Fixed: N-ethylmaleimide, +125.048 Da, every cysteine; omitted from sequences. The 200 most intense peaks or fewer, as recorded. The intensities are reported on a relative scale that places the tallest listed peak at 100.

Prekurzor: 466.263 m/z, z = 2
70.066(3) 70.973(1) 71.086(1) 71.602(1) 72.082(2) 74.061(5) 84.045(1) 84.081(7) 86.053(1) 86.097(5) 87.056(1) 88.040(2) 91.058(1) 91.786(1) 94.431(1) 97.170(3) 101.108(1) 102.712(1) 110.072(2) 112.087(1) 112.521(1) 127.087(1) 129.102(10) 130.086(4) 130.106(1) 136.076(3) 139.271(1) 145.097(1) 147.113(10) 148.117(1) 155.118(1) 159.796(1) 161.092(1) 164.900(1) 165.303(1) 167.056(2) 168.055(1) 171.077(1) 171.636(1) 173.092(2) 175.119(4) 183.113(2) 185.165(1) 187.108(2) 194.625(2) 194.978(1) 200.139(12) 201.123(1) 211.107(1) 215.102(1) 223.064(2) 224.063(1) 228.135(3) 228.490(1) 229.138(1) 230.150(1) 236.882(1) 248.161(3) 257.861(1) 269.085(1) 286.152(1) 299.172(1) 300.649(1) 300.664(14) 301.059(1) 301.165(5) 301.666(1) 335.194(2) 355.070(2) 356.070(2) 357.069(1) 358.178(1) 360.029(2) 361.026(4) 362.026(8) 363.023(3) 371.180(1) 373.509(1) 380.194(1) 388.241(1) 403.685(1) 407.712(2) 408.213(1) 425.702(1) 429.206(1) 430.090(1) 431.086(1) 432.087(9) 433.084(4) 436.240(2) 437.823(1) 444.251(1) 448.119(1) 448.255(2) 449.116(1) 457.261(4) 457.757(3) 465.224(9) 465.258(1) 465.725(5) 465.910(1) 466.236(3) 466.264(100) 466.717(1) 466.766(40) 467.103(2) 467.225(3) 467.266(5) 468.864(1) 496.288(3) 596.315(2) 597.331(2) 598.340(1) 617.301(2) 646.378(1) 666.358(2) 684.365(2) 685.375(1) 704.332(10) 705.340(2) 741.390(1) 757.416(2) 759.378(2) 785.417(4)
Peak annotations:
m/z 70.066: imm. P
m/z 74.061: imm. T
m/z 84.045: imm. E-H2O
m/z 84.081: imm. K-NH3
m/z 86.097: imm. L/I
m/z 101.108: imm. K
m/z 112.087: imm. R-NH3
m/z 129.102: y1-H2O
m/z 130.086: y1-NH3
m/z 130.106: y1-H2O isotope
m/z 147.113: y1
m/z 148.117: y1 isotope
m/z 230.150: y2-H2O
m/z 248.161: y2
m/z 286.152: b2
m/z 299.172: b5++
m/z 335.194: y3
m/z 436.240: y4
m/z 457.261: parent-H2O++
m/z 457.757: parent-NH3++
m/z 466.264: parent++
m/z 466.766: parent++ isotope
m/z 467.266: parent++ 2nd isotope
m/z 496.288: b4
m/z 597.331: b5
m/z 598.340: b5 isotope
m/z 646.378: y6
m/z 666.358: b6-H2O
m/z 684.365: b6
m/z 757.416: y7-H2O
m/z 785.417: b7
First choice: REPITSTK
Probability correct: 99%
Modified residues: none
Elemental formula: C39H70N12O14
Explained intensity: 54%
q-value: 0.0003
Neutral mass: 930.511 Da

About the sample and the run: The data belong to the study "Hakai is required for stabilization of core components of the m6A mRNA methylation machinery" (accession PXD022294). Species of origin: Drosophila melanogaster. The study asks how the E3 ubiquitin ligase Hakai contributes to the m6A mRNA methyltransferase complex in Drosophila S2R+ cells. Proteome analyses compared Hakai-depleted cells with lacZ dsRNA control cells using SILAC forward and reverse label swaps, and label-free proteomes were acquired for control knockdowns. Recorded for this sample: strain: S2R+; material: cells; genotype: control knockdown (lacZ dsRNA). Protease for the digest: trypsin. The instrument in this experiment was Q Exactive Plus; ions were fragmented by HCD.